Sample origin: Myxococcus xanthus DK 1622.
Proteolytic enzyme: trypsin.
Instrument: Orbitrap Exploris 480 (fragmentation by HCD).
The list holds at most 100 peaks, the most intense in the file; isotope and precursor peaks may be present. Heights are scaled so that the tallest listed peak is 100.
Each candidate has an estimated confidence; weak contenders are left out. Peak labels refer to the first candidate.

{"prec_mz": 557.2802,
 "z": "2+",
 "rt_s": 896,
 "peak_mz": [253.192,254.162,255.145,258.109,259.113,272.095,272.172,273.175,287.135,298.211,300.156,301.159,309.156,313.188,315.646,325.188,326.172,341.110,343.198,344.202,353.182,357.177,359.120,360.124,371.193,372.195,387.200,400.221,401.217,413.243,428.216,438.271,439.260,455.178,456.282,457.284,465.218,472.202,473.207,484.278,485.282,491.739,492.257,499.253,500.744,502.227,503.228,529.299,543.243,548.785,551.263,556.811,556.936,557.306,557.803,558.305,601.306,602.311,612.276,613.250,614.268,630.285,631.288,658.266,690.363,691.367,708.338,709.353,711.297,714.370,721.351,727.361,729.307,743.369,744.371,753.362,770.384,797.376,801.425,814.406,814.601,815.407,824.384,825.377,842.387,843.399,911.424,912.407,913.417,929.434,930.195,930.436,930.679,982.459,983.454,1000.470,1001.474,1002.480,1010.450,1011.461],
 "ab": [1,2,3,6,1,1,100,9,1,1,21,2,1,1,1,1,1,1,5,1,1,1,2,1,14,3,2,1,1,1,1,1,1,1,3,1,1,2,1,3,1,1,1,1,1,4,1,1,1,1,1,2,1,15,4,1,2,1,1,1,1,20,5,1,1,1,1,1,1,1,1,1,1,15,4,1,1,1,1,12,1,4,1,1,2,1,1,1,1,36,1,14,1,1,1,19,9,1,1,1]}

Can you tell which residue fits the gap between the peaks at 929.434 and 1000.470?
The gap amounts to 71.036; the matching residue is alanine (A) at residue mass 71.037.

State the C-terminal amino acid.
Arginine, written R.

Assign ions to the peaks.
mz,ion
272.172,y2
387.200,y3
502.227,y4
630.285,y5
315.646,y5^2+
743.369,y6
814.406,y7
929.434,y8
465.218,y8^2+
1000.470,y9
500.744,y9^2+
300.156,b3
371.193,b4
484.278,b5
727.361,b7
842.387,b8
254.162,y2-18
255.145,y2-17
612.276,y5-18
797.376,y7-17
911.424,y8-18
912.407,y8-17
982.459,y9-18
491.739,y9-18^2+
353.182,b4-18
709.353,b7-18
824.384,b8-18
343.198,a4
456.282,a5
258.109,int(ADA)
313.188,int(ALQ)
357.177,int(LQD)
359.120,int(QDD)
428.216,int(DALQ)
472.202,int(LQDD)
259.113,int(ADA) isotope
273.175,y2 isotope
301.159,b3 isotope
344.202,a4 isotope
360.124,int(QDD) isotope
372.195,b4 isotope
457.284,a5 isotope
473.207,int(LQDD) isotope
485.282,b5 isotope
503.228,y4 isotope
631.288,y5 isotope
744.371,y6 isotope
815.407,y7 isotope
913.417,y8-17 isotope
930.436,y8 isotope
983.454,y9-18 isotope
1001.474,y9 isotope
1002.480,y9 2nd isotope

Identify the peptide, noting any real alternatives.
IADALQDDPR
Probability: 99%
Also possible: none close

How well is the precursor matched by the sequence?
The calculated m/z is 557.2804, so the error is -0.3 ppm.

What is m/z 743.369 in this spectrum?
The peak at m/z 743.369 is y6: the last 6 residues (LQDDPR), charge 1+.